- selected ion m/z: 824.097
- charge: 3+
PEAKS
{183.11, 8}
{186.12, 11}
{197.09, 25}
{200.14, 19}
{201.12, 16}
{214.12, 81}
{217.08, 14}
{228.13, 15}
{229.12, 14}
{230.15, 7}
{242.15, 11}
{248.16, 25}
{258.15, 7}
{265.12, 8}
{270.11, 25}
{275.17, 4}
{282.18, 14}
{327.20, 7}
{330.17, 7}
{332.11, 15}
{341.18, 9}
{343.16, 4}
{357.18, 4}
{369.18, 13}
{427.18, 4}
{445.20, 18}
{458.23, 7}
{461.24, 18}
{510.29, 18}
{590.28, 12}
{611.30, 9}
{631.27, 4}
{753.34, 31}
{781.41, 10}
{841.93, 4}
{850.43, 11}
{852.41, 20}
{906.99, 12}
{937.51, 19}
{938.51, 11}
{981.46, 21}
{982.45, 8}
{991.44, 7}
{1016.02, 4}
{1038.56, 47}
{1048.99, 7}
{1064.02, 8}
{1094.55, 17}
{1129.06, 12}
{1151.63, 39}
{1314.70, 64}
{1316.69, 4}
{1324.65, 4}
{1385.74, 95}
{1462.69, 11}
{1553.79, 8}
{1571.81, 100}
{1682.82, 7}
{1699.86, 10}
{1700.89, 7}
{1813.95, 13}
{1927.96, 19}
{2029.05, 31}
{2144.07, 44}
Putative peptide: VNLDTDLQWAYLTGVRDYVTK (highly likely, 90%)
Mods: none
Bond coverage: 15 of 20
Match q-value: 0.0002
Source protein: Fructose-bisphosphate aldolase (BJF96_g46, A0A2J8D910)
Residues whose order the peaks leave open: V1-N2, G14-V15, R16-D17, Y18-V19, T20-K21
Interpreted peaks: 248.16 (y2) | 510.29 (y4) | 781.41 (y6) | 937.51 (y8) | 1038.56 (y9) | 1151.63 (y10) | 1314.70 (y11) | 1385.74 (y12) | 1571.81 (y13) | 1699.86 (y14) | 850.43 (y14²⁺) | 906.99 (y15²⁺) | 1927.96 (y16) | 2029.05 (y17) | 2144.07 (y18) | 1129.06 (y19²⁺) | 214.12 (b2) | 327.20 (b3) | 230.15 (y2-H2O) | 1553.79 (y13-H2O) | 1682.82 (y14-NH3) | 841.93 (y14-NH3²⁺) | 1064.02 (y18-NH3²⁺) | 197.09 (b2-NH3) | 186.12 (a2) | 183.11 (internal VT-H2O) | 200.14 (internal NL-CO) | 201.12 (internal VT) | 217.08 (internal DT) | 228.13 (internal NL) | 229.12 (internal LD) | 242.15 (internal LQ) | 258.15 (internal TGV) | 330.17 (internal LDT) | 332.11 (internal DTD) | 343.16 (internal NLD) | 357.18 (internal DLQ) | 445.20 (internal LDTD) | 458.23 (internal TDLQ)

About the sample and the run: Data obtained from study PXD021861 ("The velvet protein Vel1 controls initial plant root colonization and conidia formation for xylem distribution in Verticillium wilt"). The biological source of the sample is Verticillium dahliae JR2. Experimental condition: strain: JR2; material: mycelium; medium: potato dextrose medium; time: 72 h growth; extract: GFP-Trap affinity pull-down. The sample was digested using trypsin. The instrument used was Q Exactive HF. Fragments with a clear isotope pattern were recalculated as singly charged ions.